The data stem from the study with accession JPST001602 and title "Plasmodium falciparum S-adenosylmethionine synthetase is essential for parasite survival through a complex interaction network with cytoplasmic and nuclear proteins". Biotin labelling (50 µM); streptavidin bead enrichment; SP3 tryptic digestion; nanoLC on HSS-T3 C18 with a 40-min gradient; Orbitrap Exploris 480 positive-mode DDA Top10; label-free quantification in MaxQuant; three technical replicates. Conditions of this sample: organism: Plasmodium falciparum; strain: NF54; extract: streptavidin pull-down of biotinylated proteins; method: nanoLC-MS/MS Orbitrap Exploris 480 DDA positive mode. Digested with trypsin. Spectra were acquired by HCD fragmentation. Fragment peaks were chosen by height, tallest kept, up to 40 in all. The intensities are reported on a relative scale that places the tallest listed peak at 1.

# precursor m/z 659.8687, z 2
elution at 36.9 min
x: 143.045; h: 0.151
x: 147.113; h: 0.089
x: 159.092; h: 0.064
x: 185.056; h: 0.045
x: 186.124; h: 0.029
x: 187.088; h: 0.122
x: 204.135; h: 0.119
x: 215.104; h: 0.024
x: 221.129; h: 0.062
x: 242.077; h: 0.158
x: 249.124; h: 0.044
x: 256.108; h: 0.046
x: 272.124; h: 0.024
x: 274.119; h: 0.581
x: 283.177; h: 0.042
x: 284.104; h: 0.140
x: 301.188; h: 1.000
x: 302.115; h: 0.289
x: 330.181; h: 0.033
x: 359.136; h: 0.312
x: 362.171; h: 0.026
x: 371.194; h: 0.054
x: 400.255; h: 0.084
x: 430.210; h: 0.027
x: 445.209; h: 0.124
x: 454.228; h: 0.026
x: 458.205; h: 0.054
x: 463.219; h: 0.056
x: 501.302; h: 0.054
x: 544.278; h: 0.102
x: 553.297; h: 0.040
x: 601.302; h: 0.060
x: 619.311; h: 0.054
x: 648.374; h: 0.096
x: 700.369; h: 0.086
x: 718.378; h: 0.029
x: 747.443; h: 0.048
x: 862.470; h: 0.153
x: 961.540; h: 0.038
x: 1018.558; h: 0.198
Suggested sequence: TFIEQILETPK (confidence 90%)
Modifications: none | Calculated mass: 1317.7180 Da | Precursor error: +3.7 ppm | Bond coverage: 3 of 10
Assignments:
x: 143.045; h: 0.151; label: n/a
x: 147.113; h: 0.089; label: y1
x: 159.092; h: 0.064; label: n/a
x: 185.056; h: 0.045; label: n/a
x: 186.124; h: 0.029; label: n/a
x: 187.088; h: 0.122; label: n/a
x: 204.135; h: 0.119; label: n/a
x: 215.104; h: 0.024; label: n/a
x: 221.129; h: 0.062; label: a2
x: 242.077; h: 0.158; label: n/a
x: 249.124; h: 0.044; label: b2
x: 256.108; h: 0.046; label: n/a
x: 272.124; h: 0.024; label: n/a
x: 274.119; h: 0.581; label: n/a
x: 283.177; h: 0.042; label: n/a
x: 284.104; h: 0.140; label: n/a
x: 301.188; h: 1.000; label: n/a
x: 302.115; h: 0.289; label: n/a
x: 330.181; h: 0.033; label: n/a
x: 359.136; h: 0.312; label: n/a
x: 362.171; h: 0.026; label: n/a
x: 371.194; h: 0.054; label: n/a
x: 400.255; h: 0.084; label: n/a
x: 430.210; h: 0.027; label: n/a
x: 445.209; h: 0.124; label: n/a
x: 454.228; h: 0.026; label: n/a
x: 458.205; h: 0.054; label: n/a
x: 463.219; h: 0.056; label: n/a
x: 501.302; h: 0.054; label: n/a
x: 544.278; h: 0.102; label: n/a
x: 553.297; h: 0.040; label: n/a
x: 601.302; h: 0.060; label: b5-H2O
x: 619.311; h: 0.054; label: b5
x: 648.374; h: 0.096; label: n/a
x: 700.369; h: 0.086; label: n/a
x: 718.378; h: 0.029; label: n/a
x: 747.443; h: 0.048; label: n/a
x: 862.470; h: 0.153; label: n/a
x: 961.540; h: 0.038; label: n/a
x: 1018.558; h: 0.198; label: n/a
Probably co-isolated: DWGVDVFTVPGK (2+, m/z 660.34): y2 204.135; y3 301.188; b2 302.115; b3 359.136; y4 400.255; b4 458.205; y5 501.302; y6 648.374; y7 747.443; y8 862.470; y9 961.540; y10 1018.558